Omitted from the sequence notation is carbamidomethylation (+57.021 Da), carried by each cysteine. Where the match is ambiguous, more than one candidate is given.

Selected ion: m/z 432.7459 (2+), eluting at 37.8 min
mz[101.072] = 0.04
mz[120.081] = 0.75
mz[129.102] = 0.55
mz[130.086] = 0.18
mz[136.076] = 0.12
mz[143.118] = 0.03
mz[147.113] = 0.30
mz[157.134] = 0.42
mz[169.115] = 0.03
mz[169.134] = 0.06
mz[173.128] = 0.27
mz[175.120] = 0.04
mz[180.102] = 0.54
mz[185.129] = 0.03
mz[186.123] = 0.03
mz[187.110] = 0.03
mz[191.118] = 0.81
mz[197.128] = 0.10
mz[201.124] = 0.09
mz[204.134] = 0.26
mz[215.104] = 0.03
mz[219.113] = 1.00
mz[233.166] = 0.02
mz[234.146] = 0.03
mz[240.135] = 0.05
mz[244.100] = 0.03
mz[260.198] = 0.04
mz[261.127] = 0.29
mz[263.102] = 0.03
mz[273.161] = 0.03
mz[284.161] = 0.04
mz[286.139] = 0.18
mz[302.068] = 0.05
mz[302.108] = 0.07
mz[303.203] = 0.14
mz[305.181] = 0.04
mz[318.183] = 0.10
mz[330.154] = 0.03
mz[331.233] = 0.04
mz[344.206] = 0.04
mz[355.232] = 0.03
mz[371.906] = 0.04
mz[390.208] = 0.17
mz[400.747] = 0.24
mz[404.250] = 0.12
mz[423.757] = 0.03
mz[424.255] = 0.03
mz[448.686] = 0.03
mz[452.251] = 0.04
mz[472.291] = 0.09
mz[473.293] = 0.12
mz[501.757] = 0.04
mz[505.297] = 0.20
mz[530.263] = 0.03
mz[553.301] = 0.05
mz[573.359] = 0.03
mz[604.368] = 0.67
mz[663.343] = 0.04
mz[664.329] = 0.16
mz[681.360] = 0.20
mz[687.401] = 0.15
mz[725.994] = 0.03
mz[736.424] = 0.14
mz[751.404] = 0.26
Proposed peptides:
1) IM(ox)VTTVGK (prob. 99%)
Molecular formula: C37H69N9O12S | Precursor mass error: -1.6 ppm | Matched intensity: 35% | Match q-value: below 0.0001 | Source protein: DNA-directed RNA polymerase subunit beta' (rpoC, A0A3Q8CS41) | Neutral mass: 863.477 Da | Residues whose order the peaks leave open: none
Labelled peaks: y1-H2O at 129.10, y1-NH3 at 130.09, y1 at 147.11, y2-H2O at 186.12, y2-NH3 at 187.11, b2-CH4SO at 197.13, y2 at 204.13, b2 at 261.13, y3 at 303.20, prec-CH4SO++ at 400.75, y4 at 404.25, y5 at 505.30, y6 at 604.37, y7-CH4SO at 687.40, y7 at 751.40
Apparently also in the isolation window: AIQTFASK (2+), giving b2 at 185.13, y2 at 234.15, y3 at 305.18, y4 at 452.25, y5 at 553.30, y6 at 681.36

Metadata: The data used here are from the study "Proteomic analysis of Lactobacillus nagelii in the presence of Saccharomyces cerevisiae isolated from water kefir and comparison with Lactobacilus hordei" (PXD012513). The sample: organism: Liquorilactobacillus hordei; strain: TMW 1.1822; material: whole culture cells; treatment: none (single culture); time: 10 hour; medium: water kefir medium. The protein sample was treated with trypsin for digestion. Instrument and fragmentation method: Q Exactive HF, HCD.